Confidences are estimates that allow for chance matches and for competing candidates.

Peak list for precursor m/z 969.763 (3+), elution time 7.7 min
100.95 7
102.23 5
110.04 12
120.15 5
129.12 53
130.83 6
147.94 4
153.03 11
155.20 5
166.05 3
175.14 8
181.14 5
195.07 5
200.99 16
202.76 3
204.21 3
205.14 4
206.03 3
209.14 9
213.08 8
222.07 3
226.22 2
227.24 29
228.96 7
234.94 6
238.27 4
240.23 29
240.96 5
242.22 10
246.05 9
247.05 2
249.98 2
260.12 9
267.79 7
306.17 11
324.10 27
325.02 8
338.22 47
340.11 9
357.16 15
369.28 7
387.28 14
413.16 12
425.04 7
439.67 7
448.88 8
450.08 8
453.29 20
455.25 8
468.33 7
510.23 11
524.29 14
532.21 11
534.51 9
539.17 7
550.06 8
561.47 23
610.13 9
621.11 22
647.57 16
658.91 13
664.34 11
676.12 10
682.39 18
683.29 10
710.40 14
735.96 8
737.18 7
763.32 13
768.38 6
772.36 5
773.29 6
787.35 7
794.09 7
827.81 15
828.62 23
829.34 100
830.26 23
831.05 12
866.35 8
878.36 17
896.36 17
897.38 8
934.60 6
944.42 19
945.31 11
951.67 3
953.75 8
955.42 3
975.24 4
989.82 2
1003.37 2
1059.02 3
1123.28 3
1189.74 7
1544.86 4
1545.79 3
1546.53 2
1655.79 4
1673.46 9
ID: EKEDAHADPEIQPMKEDDGTFGEYR 99%
PTMs: none; Elemental formula: C123H183N33O47S; Explained intensity: 43%; Cleavages seen: 12 of 24; Order taken from the database: E1-K2, D4-H6, A7-D8, P9-Q12, P13-M14, K15-D17, T20-F21, G22-E23
Peak labels: H immonium at 110.04, F immonium at 120.15, b2(2+) at 129.12, y1 at 175.14, b2-H2O at 240.23, y2 at 338.22, b3-H2O at 369.28, b3 at 387.28, b8(2+) at 448.88, b12(3+) at 455.25, y4 at 524.29, y11(2+) at 658.91, b12(2+) or a6 at 682.39, b6 at 710.40, b7-H2O at 763.32, y6 at 772.36, b14-H2O(2+) at 787.35, y7 at 829.34, y7 M+1 at 830.26, b8-H2O at 878.36, b8 at 896.36, b8 M+1 at 897.38, y8 at 944.42, y8 M+1 at 945.31

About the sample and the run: Enzyme used for proteolysis: trypsin. Instrument for these spectra: Orbitrap Fusion Lumos. Expect fragment mass errors of up to 0.5 m/z.